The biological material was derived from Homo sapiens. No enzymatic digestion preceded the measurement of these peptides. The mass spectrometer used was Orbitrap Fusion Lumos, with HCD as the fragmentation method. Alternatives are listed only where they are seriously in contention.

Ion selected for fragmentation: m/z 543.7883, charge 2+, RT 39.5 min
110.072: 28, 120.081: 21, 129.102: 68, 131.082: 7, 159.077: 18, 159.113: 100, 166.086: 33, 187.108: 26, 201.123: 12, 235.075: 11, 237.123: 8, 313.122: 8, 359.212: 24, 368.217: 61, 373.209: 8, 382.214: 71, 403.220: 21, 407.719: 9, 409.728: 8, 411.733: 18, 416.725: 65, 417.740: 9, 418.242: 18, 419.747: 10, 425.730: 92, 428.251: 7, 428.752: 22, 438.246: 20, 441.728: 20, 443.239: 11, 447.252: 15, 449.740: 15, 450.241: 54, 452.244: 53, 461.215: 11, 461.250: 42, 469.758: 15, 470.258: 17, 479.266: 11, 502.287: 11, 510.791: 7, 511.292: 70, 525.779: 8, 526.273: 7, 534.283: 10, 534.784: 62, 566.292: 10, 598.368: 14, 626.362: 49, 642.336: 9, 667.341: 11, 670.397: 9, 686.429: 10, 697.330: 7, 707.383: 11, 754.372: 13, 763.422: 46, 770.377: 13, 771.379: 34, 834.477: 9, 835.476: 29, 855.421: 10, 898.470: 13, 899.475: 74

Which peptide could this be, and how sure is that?
  EVRQLHSAF: 99%

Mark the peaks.
y1 (166.086); y2 (237.123); y4 (461.215); y8(2+) (479.266); b5 (626.362); b6 (763.422); b6(2+) (382.214); b7(2+) (425.730); b8(2+) (461.250); y8-H2O(2+) (470.258); b6-H2O(2+) (373.209); b7-H2O(2+) (416.725); b8-H2O(2+) (452.244); a2 (201.123); a5 (598.368); precursor-H2O(2+) (534.784); imm. H (110.072); imm. F (120.081)